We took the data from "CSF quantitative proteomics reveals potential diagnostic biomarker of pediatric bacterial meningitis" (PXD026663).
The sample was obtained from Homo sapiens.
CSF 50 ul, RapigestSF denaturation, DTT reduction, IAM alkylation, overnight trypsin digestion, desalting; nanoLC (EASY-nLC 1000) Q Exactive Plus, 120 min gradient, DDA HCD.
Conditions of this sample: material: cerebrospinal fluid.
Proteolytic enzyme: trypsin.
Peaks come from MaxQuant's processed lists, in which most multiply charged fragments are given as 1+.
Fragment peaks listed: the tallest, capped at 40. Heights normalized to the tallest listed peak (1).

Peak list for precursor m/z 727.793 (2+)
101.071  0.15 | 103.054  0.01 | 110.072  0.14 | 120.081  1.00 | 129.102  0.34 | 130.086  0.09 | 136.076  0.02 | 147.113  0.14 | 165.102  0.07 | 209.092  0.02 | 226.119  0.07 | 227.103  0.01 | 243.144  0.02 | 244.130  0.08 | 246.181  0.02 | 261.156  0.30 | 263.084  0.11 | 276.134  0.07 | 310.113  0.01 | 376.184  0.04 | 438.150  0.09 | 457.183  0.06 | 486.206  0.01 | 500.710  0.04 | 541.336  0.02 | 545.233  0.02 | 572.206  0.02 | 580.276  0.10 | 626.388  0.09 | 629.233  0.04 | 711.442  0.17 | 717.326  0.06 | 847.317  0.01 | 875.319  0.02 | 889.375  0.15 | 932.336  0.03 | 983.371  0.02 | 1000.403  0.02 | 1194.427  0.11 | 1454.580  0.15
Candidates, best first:
1. C(+39.99)FFQGDHGFDNK (70%)
2. another sequence or form (30%)
Neutral mass: 1453.571 Da
Matched peaks:
101.071  0.15 imm(Q) | 103.054  0.01 unknown | 110.072  0.14 imm(H) | 120.081  1.00 imm(F) | 129.102  0.34 y_1-H2O+ | 130.086  0.09 y_1-NH3+ | 136.076  0.02 unknown | 147.113  0.14 y_1+ | 165.102  0.07 unknown | 209.092  0.02 unknown | 226.119  0.07 unknown | 227.103  0.01 unknown | 243.144  0.02 y_2-H2O+ | 244.130  0.08 y_2-NH3+ | 246.181  0.02 unknown | 261.156  0.30 y_2+ | 263.084  0.11 a_2+ | 276.134  0.07 internal-FQ | 310.113  0.01 internal-GDH | 376.184  0.04 y_3+ | 438.150  0.09 b_3+ | 457.183  0.06 internal-DHGF | 486.206  0.01 unknown | 500.710  0.04 y_9-NH3++ | 541.336  0.02 unknown | 545.233  0.02 unknown | 572.206  0.02 unknown | 580.276  0.10 y_5+ | 626.388  0.09 unknown | 629.233  0.04 unknown | 711.442  0.17 unknown | 717.326  0.06 y_6+ | 847.317  0.01 a_7+ | 875.319  0.02 b_7+ | 889.375  0.15 y_8+ | 932.336  0.03 b_8+ | 983.371  0.02 unknown | 1000.403  0.02 y_9-NH3+ | 1194.427  0.11 b_10+ | 1454.580  0.15 parent+